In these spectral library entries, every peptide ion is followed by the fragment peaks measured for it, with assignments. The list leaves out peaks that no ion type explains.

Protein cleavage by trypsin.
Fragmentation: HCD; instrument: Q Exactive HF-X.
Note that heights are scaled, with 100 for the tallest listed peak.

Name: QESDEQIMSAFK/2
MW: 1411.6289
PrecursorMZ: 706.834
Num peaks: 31
101.073 28 a1
120.083 35 Imm-F
129.104 51 y1-H2O
130.088 33 y1-NH3
147.115 79 y1
203.069 22 internal SD
230.117 50 a2
240.101 34 b2-H2O
241.085 43 b2-NH3
245.080 24 internal DE
258.112 43 b2
294.185 57 y2
328.118 19 b3-NH3
332.114 20 internal ESD
365.224 34 y3
442.162 22 b4-H2O
443.147 33 b4-NH3
452.256 78 y4
572.194 24 b5-NH3
583.299 85 y5
696.384 57 y6
697.826 100 prec-H2O++
700.258 15 b6-NH3
807.420 16 y7-NH3
812.354 14 b7-H2O
813.338 15 b7-NH3
824.445 35 y7
953.486 30 y8
1068.520 17 y9
1101.468 12 b10-H2O
1155.551 51 y10
Certainty: 99%